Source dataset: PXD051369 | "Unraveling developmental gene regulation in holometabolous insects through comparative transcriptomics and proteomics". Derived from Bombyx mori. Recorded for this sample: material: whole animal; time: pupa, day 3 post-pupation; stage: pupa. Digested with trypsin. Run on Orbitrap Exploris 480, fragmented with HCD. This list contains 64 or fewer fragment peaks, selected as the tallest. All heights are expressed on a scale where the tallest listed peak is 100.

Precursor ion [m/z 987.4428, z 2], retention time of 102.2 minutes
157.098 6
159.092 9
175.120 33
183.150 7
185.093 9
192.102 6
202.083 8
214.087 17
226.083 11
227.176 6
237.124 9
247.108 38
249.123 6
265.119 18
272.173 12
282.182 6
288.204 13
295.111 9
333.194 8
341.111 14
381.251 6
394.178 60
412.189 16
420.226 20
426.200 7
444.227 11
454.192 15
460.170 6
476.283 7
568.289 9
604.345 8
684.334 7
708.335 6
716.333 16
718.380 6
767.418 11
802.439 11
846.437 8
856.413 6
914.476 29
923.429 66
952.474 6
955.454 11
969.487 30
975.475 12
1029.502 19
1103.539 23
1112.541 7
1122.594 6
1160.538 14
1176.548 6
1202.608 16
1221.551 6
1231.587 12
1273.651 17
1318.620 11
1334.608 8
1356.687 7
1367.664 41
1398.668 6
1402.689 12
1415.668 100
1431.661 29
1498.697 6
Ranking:
1) YTFM(+15.99)PSAMDFYQTSLR	90%
2) YTFMPSAM(+15.99)DFYQTSLR	5%
Elemental formula: C89H128N20O27S2
Calculated mass: 1972.8699 Da
Error: +0.6 ppm
Explained intensity: 45%
Bonds covered: 13 of 15
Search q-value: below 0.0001
Measured neutral mass: 1972.871 Da
Order not fixed by the main ion series: Y1-T2, T13-S14
Fragment ions for the leading candidate:
157.098 6 PS-CO internal
159.092 9 none
175.120 33 y1
183.150 7 none
185.093 9 PS internal
192.102 6 none
202.083 8 none
214.087 17 none
226.083 11 none
227.176 6 none
237.124 9 a2
247.108 38 b2-H2O
249.123 6 TF internal
265.119 18 b2
272.173 12 none
282.182 6 none
288.204 13 y2
295.111 9 FM(+15.99) internal
333.194 8 none
341.111 14 none
381.251 6 none
394.178 60 b3-H2O
412.189 16 b3
420.226 20 none
426.200 7 none
444.227 11 none
454.192 15 none
460.170 6 none
476.283 7 y4
568.289 9 none
604.345 8 y5
684.334 7 none
708.335 6 y12++
716.333 16 none
718.380 6 none
767.418 11 y6
802.439 11 none
846.437 8 none
856.413 6 none
914.476 29 y7
923.429 66 none
952.474 6 none
955.454 11 none
969.487 30 none
975.475 12 none
1029.502 19 y8
1103.539 23 none
1112.541 7 none
1122.594 6 none
1160.538 14 y9
1176.548 6 none
1202.608 16 none
1221.551 6 none
1231.587 12 y10
1273.651 17 none
1318.620 11 y11
1334.608 8 none
1356.687 7 none
1367.664 41 none
1398.668 6 none
1402.689 12 none
1415.668 100 y12
1431.661 29 none
1498.697 6 y13-CH4SO